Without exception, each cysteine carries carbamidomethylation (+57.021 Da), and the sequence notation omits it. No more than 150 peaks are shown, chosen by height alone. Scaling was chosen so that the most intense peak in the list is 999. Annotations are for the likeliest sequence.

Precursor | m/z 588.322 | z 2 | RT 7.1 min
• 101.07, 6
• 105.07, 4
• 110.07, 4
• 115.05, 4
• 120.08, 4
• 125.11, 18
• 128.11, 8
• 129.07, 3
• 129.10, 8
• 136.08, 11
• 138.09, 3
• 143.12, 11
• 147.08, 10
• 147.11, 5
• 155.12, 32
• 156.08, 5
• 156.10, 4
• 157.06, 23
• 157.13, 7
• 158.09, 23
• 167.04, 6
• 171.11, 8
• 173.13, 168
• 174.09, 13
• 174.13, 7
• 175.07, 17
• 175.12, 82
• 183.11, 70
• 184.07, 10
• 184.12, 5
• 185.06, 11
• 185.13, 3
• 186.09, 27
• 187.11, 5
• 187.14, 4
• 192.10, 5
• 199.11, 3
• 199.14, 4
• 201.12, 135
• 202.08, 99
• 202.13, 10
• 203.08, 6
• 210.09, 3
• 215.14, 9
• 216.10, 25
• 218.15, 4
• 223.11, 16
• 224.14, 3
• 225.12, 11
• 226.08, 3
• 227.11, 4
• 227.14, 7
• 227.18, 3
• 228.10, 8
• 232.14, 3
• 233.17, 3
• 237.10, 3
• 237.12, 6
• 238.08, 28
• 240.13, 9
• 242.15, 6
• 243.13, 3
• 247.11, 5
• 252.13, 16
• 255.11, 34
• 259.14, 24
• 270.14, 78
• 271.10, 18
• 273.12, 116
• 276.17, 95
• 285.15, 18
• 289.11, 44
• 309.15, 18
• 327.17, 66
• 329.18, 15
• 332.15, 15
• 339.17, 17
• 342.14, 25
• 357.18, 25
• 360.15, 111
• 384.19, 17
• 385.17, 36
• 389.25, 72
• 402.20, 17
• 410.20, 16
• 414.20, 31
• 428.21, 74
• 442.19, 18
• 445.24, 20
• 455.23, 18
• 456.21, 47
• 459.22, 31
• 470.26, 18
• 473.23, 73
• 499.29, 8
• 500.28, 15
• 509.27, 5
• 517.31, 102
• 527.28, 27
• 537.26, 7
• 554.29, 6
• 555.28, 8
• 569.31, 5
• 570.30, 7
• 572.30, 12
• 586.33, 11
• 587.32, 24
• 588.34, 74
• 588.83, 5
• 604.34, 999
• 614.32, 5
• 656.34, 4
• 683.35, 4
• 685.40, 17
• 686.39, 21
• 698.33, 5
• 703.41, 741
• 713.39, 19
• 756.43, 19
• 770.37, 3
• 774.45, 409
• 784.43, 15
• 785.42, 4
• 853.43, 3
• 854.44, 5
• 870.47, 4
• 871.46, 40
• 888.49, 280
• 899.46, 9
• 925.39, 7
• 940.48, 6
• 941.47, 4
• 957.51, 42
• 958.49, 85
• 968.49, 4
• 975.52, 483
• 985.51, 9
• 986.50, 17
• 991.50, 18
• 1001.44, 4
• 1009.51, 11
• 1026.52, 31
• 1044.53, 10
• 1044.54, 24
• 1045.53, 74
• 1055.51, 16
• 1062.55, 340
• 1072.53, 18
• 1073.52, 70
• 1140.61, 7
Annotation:
* 175.12 = y1
* 276.17 = y2
* 389.25 = y3
* 517.31 = y4
* 604.34 = y5
* 703.41 = y6
* 774.45 = y7
* 888.49 = y8
* 975.52 = y9
* 1062.55 = y10
* 201.12 = b2
* 402.20 = b4
* 473.23 = b5
* 572.30 = b6
* 158.09 = y1-17
* 259.14 = y2-17
* 499.29 = y4-18
* 500.28 = y4-17
* 586.33 = y5-18
* 685.40 = y6-18
* 756.43 = y7-18
* 870.47 = y8-18
* 871.46 = y8-17
* 957.51 = y9-18
* 958.49 = y9-17
* 1044.54 = y10-18
* 1045.53 = y10-17
* 183.11 = b2-18
* 270.14 = b3-18
* 384.19 = b4-18
* 385.17 = b4-17
* 455.23 = b5-18
* 456.21 = b5-17
* 554.29 = b6-18
* 555.28 = b6-17
* 770.37 = b8-17
* 173.13 = a2
* 445.24 = a5
* 143.12 = int. AV-28
* 147.08 = int. SS-28
* 157.06 = int. SS-18
* 171.11 = int. AV
* 174.09 = int. SN-28
* 175.07 = int. SS
* 184.07 = int. SN-18
* 186.09 = int. NA
* 187.11 = int. VS
* 187.14 = int. IT-28
* 202.08 = int. SN
* 215.14 = int. IT
* 216.10 = int. SQ
* 242.15 = int. QI
* 255.11 = int. SNA-18
* 271.10 = int. SSN-18
* 273.12 = int. SNA
* 285.15 = int. NAV
* 289.11 = int. SSN
* 329.18 = int. SQI
* 360.15 = int. SSNA
* 101.07 = imm Q
* 174.13 = a2 iso1
* 184.12 = b2-18 iso1
* 202.13 = b2 iso1
* 203.08 = int. SN iso1
Top candidate: LSSNAVSQITR
Confidence in the match: secure
Calculated monoisotopic mass: 1174.6306 Da; Explained intensity: 83%

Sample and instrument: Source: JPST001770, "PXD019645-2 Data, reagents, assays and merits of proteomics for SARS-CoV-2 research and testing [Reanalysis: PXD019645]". The proteins were cleaved with trypsin. Instrument = Orbitrap Fusion Lumos.